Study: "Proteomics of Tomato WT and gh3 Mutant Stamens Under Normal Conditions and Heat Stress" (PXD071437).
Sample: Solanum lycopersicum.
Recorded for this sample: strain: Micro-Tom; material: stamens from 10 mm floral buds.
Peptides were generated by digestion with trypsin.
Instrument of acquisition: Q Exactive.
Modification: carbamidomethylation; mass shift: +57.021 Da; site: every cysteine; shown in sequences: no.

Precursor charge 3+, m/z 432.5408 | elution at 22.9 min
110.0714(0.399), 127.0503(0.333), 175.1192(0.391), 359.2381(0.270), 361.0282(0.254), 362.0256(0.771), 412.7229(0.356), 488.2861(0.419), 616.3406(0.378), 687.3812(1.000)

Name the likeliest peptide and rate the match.
DGNANHAQEALR
Confidence: 0.99

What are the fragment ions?
imm H (110.0714), y1 (175.1192), y3 (359.2381), y7++ (412.7229), y4 (488.2861), y5 (616.3406), y6 (687.3812)

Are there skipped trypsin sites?
None.

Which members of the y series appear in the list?
y1, y3, y4, y5, y6 and y7.